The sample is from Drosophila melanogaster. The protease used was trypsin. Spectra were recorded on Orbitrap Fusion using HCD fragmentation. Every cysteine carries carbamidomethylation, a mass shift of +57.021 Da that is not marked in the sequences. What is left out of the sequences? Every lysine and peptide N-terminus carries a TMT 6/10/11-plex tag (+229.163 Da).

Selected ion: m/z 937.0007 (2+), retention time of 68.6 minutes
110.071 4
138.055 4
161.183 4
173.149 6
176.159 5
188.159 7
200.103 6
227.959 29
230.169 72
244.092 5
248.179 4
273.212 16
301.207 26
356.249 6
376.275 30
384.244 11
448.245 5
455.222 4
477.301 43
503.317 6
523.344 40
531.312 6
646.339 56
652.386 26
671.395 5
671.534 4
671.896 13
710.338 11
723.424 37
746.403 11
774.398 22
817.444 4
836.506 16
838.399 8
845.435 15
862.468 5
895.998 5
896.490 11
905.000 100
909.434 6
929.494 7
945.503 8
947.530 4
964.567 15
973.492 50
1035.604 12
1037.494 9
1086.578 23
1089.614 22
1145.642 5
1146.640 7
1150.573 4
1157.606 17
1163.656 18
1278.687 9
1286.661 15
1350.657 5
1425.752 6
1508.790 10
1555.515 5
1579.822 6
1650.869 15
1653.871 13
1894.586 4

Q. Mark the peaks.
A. 905.00 p-64(2+) | 230.17 intact tag | 646.34 b4-64 | 973.49 b7-64 | 523.34 y2 | 723.42 y4 | 376.28 y1 | 652.39 y3 | 301.21 b1 | 1086.58 b8-64 | 774.40 b5-64 | 1163.66 y8 | 836.51 y5 | 273.21 a1 | 845.44 b6-64 | 964.57 y6 | 1286.66 b10-64 | 1035.60 y7 | 710.34 b4 | 384.24 b2-64 | 1508.79 y11-64 | 1278.69 y9 | 1037.49 b7 | 838.40 b5 | 1146.64 y8-17 | 531.31 b3-64 | 1425.75 y10 | 909.43 b6 | 1350.66 b10 | 448.25 b2 | 1145.64 y8-18 | 1150.57 b8

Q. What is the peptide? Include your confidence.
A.
#1 AM[+15.9949]FDQAQIAEFK	0.99

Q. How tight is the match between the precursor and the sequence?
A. Theoretical m/z 937.0001; mass error +0.6 ppm.